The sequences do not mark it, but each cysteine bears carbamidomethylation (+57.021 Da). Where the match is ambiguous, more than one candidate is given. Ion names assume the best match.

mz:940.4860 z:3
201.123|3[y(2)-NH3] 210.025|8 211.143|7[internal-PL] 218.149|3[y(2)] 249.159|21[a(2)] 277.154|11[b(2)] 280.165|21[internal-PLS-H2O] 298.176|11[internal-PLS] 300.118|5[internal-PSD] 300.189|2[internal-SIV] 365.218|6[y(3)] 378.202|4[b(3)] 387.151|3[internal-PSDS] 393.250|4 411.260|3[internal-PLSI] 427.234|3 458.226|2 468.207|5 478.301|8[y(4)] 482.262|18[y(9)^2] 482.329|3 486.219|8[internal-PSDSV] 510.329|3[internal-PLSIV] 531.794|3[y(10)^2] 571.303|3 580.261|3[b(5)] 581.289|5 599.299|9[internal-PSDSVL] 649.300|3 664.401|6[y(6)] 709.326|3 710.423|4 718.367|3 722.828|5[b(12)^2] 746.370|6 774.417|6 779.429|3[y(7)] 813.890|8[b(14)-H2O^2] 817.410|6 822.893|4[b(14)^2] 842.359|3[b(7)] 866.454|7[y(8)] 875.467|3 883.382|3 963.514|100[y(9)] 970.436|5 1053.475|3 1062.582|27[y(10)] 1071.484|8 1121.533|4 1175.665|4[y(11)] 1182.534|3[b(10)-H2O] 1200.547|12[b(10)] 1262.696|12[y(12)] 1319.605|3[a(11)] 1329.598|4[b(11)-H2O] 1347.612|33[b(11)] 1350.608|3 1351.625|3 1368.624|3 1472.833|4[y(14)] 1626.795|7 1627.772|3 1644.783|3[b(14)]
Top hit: LYTSDFDKTEFPLSIVPSDSVLFAK (99%)
Modified residues: none | Chemical formula: C132H199N27O41 | Calculated mass: 2818.4317 Da | Share of listed intensity explained: 79% | Backbone bonds with an ion: 17 of 24 | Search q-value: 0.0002 | Observed mass: 2818.436 Da | Residues whose order the peaks leave open: L1-Y2, S4-D5, F6-D7, K8-E10, S20-V21, A24-K25

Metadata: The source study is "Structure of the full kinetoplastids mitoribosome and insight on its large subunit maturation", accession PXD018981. The study covers Leishmania tarentolae and Trypanosoma cruzi cruzi. The enzyme used for digestion was trypsin. Instrument for these spectra: Q Exactive.